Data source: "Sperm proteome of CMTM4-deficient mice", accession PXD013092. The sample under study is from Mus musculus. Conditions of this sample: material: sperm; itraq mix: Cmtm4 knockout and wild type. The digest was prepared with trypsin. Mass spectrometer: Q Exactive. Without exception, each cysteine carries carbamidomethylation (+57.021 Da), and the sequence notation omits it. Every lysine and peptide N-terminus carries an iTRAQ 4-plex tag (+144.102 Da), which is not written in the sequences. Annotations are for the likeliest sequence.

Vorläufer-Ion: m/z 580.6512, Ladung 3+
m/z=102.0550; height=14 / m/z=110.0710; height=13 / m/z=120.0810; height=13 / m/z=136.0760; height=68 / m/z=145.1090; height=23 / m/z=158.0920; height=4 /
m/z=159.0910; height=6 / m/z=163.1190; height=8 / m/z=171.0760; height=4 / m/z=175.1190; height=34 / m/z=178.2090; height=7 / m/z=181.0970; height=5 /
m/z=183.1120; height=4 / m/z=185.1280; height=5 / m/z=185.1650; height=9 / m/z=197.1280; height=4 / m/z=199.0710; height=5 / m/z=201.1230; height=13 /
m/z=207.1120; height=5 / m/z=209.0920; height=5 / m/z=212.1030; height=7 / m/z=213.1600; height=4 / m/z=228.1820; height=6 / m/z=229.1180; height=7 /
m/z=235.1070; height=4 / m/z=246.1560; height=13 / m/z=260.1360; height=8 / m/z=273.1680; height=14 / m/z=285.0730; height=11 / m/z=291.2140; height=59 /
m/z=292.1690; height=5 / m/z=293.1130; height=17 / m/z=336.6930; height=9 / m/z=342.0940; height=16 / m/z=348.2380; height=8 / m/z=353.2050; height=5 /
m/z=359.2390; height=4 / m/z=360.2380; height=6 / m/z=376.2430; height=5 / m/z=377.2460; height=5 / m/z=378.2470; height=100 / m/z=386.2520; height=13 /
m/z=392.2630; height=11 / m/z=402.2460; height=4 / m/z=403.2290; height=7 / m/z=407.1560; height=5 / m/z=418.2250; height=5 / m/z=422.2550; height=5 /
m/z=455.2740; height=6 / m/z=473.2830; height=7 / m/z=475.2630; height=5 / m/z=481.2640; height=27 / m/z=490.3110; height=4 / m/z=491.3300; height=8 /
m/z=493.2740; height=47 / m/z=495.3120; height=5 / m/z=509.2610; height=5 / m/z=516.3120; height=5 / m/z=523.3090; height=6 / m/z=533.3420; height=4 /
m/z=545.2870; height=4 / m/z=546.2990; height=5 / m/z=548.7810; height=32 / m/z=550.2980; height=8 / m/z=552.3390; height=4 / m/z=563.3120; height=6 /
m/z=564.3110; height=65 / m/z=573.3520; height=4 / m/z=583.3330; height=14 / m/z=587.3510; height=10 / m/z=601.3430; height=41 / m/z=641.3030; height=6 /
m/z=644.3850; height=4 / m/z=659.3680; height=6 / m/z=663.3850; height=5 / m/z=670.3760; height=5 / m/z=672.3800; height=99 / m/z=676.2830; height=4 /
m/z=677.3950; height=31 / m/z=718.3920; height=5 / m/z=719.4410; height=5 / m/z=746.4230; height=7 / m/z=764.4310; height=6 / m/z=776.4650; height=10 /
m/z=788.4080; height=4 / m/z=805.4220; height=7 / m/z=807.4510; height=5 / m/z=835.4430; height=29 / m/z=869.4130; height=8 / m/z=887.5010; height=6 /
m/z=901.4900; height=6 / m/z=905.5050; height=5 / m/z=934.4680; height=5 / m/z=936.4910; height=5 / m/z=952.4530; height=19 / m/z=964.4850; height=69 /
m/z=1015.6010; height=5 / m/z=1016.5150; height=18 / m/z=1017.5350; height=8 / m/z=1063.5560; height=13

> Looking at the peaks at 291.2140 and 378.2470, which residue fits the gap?
The spacing of 87.0330 matches serine (S), whose residue mass is 87.0320.

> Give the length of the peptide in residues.
Its length is 13 residues.

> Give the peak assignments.
291.21 y1, 378.25 y2, 493.27 y3, 564.31 y4, 677.40 y5, 776.47 y6, 905.51 y7, 273.17 b1, 386.25 b2, 473.28 b3, 601.34 b4, 672.38 b5, 835.44 b6, 964.49 b7, 1063.56 b8, 360.24 y2-H2O, 475.26 y3-H2O, 546.30 y4-H2O, 887.50 y7-H2O, 455.27 b3-H2O, 583.33 b4-H2O, 573.35 a4, 644.39 a5, 807.45 a6, 936.49 a7, 183.11 internal IS-H2O, 185.13 internal LA, 185.17 internal VL-CO, 201.12 internal IS, 207.11 internal AY-CO, 213.16 internal VL, 229.12 internal EV, 235.11 internal AY, 293.11 internal YE, 102.06 immonium E, 136.08 immonium Y, 145.11 whole tag

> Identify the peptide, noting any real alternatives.
QISQAYEVLADSK [0.99]

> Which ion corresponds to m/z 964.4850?
m/z 964.4850 is due to b7, that is, the first 7 residues (QISQAYE), charge 1+.

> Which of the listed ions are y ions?
y1, y2, y3, y4, y5, y6 and y7.

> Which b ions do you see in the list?
b1, b2, b3, b4, b5, b6, b7 and b8.